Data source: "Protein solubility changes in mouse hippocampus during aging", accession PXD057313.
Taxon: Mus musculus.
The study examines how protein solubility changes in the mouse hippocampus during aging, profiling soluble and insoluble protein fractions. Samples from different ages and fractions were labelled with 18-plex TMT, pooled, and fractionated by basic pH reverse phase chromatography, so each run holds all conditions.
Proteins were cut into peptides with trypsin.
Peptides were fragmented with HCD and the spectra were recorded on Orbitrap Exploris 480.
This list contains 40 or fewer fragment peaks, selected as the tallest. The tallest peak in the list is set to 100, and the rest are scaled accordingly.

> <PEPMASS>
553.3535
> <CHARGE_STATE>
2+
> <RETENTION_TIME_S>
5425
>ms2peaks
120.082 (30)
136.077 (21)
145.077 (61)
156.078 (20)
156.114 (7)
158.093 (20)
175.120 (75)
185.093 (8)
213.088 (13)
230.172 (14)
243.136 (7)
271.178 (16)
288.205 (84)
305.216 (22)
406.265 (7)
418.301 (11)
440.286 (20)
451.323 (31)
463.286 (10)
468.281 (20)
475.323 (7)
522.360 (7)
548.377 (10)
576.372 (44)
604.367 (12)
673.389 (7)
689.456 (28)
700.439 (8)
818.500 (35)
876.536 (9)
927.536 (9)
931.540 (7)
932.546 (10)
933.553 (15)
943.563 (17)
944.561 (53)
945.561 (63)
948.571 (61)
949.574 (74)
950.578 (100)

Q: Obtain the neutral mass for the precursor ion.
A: The calculation (m/z − 1.00728) × 2 returns 1104.692 Da.

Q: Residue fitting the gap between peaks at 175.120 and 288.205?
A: A difference of 113.085 is observed; it matches leucine or isoleucine (L/I), residue mass 113.084.

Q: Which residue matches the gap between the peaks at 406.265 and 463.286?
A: The gap comes to 57.021. The residue that fits is glycine (G), residue mass 57.021.

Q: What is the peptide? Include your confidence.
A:
* [+304.2071]-TGLLELR: near certain

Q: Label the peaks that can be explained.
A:
ion	m/z
y2	288.205
y1	175.120
b3	576.372
b5	818.500
b4	689.456
tag ion	305.216
y1-NH3	158.093
y2-NH3	271.178
b2	463.286
a3	548.377
y6	700.439
b1	406.265

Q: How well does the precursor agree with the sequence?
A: Computed m/z 553.3487, giving +8.8 ppm error.